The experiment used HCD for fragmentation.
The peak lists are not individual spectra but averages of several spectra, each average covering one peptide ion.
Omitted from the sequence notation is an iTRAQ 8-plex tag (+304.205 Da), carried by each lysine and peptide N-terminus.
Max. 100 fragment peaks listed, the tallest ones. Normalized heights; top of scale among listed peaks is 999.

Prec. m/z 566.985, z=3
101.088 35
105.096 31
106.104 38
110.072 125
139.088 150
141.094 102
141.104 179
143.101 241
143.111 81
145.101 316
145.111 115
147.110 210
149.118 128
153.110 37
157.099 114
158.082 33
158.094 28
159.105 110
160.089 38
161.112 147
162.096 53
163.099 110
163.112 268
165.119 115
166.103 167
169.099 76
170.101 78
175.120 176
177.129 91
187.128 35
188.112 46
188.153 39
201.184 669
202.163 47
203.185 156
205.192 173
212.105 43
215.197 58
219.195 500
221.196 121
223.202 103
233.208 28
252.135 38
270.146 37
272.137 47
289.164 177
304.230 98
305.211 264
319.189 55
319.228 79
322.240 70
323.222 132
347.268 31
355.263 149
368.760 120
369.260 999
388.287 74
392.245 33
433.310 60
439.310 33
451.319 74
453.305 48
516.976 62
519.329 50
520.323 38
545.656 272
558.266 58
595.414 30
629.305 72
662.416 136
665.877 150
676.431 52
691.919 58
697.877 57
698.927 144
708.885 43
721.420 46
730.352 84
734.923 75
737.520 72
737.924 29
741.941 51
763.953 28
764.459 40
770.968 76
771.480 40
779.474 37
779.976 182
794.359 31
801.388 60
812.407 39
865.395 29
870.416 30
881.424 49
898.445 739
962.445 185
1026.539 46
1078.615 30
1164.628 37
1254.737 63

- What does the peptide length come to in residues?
  Peptide length = 10 residues.

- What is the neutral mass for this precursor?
  Subtract 1.00728 from the m/z and multiply the result by 3: 1697.933 Da.

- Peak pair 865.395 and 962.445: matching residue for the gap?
  Gap of 97.050 observed, consistent with residue mass 97.053 for proline (P).

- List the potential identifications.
  KPATAGM[Oxidation]ENR
Match confidence: very high

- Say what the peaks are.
  158.094 → y1-NH3
175.120 → y1
272.137 → y2-NH3
289.164 → y2
305.211 → cleaved tag
369.260 → b1²⁺
453.305 → b3²⁺
545.656 → parent-CH4SO³⁺
558.266 → y5-CH4SO
629.305 → y6-CH4SO
730.352 → y7-CH4SO
737.520 → b1
794.359 → y7
801.388 → y8-CH4SO
865.395 → y8
898.445 → y9-CH4SO
962.445 → y9

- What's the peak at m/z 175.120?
  The identity of the m/z 175.120 peak is y1: the last residue (R), charge 1+.

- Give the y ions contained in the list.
  y1, y2, y7, y8 and y9.

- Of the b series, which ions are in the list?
  b1 and b3.

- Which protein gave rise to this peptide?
  Cytosol non-specific dipeptidase (pepD, P15288), residues 59 to 68.